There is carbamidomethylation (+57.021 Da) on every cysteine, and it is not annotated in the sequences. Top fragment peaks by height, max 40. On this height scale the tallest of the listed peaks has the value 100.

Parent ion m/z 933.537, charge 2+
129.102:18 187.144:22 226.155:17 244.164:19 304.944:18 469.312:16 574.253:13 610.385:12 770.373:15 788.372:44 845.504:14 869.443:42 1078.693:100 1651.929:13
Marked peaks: y2 +PK at 244.164, y4 +PK at 469.312, y10 at 1078.693, y15 at 1651.929, b7 at 788.372, y1-H2O at 129.102, y2-H2O at 226.155, a2 at 187.144, int(PLLASK) at 610.385
Leading candidate: TISDDKQPLLASKPKPK
P(correct): 90%
Other candidates: none
PTMs: none | Bonds covered: 4 of 16 | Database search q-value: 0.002 | From protein: Piwi (DPMN_150059, A0A9D4J1P3) | Protein positions: 420-436 | Organism: Dreissena polymorpha | Observed mass: 1865.059 Da | Order not fixed by the main ion series: T1-I2, S3-Q7, P8-K13, P14-K15, P16-K17

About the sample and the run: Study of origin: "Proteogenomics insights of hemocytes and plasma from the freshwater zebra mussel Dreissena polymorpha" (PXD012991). The sample under study is from Dreissena polymorpha. The peptides come from proteins digested with trypsin. The spectra were recorded on Q Exactive.